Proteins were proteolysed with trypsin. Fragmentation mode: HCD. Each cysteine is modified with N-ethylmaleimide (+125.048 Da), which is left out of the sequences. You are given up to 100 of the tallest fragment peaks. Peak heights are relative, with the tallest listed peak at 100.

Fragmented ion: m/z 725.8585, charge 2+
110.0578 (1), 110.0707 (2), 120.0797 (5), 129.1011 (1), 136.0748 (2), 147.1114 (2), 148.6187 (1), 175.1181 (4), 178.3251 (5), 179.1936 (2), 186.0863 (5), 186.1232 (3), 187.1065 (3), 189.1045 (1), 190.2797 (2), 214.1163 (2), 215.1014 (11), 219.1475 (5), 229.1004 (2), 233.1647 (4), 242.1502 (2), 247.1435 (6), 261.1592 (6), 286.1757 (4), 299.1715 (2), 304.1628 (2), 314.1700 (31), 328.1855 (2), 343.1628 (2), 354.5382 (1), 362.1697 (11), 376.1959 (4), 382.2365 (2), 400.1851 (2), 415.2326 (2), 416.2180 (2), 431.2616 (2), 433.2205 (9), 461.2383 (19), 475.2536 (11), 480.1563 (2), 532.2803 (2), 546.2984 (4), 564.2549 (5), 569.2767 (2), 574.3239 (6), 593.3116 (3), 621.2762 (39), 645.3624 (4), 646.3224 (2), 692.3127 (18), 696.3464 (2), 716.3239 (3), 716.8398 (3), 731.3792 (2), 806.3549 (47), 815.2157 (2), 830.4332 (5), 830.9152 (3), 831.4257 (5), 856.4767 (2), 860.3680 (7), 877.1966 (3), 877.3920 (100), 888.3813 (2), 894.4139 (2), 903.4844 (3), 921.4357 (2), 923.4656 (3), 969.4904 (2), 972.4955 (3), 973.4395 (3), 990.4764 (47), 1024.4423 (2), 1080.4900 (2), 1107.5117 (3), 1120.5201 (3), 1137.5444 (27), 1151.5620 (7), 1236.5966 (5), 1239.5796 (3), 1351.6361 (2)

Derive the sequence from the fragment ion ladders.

The precursor appears at m/z 725.8585 with charge 2+; its neutral mass is 1449.702 Da.

From the C-terminus, the y series, with water plus one proton (19.018) as its origin:
y1 175.1181: +156.1003 = R
y ion 376.1959: +201.0778 = maybe N + S; order not shown
y ion 564.2549: +188.0590 = maybe G + M; order not shown
y ion 621.2762: +57.0213 = G
y ion 692.3127: +71.0365 = A
y ion 806.3549: +114.0422 = N
y ion 877.3920: +71.0371 = A
y ion 990.4764: +113.0844 = L/I
y ion 1137.5444: +147.0680 = F
y ion 1351.6361: +214.0917 = maybe D + V; order not shown
Subtracting the last y ion from MH+: 99.07 = V

b ladder, starting at 1.007 for a proton, read from the N-terminus:
b2 215.1014: +214.0941 = maybe D + V; order not shown
b3 314.1700: +99.0686 = V
b4 461.2383: +147.0683 = F
b5 574.3239: +113.0856 = L/I
b6 645.3624: +71.0385 = A
b8 830.4332: +185.0708 = maybe A + N, or G + Q; order not shown

Joining the ladders at b 215.1014 and y 1351.6361: 115.02 = D

What the steps support is VDVFLANAG{188.0590}{201.0778}R; they leave the rest open. Mass does not tell L from I, so L stands for either.

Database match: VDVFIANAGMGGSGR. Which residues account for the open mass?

Gap 188.0590 -> MG (188.062)
Gap 201.0778 -> GSG (201.075)
Whole peptide: calculated 1449.703 Da, measured 1449.702.

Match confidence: 99%
Peaks accounted for: immonium F at 120.0797, y1 at 175.1181, int. AN at 186.0863, a2 at 187.1065, b2 at 215.1014, int. VF-CO at 219.1475, int. FI-CO at 233.1647, int. VF at 247.1435, int. FI at 261.1592, a3 at 286.1757, int. IAN at 299.1715, b3 at 314.1700, int. DVF at 362.1697, y4 at 376.1959, int. VFIA at 431.2616, b4 at 461.2383, int. DVFI at 475.2536, y6 at 564.2549, y12++ at 569.2767, b5 at 574.3239, y7 at 621.2762, b6 at 645.3624, y8 at 692.3127, y9 at 806.3549, b8 at 830.4332, y10-NH3 at 860.3680, y10 at 877.3920, y11-NH3 at 973.4395, y11 at 990.4764, y12-NH3 at 1120.5201, y12 at 1137.5444, y14 at 1351.6361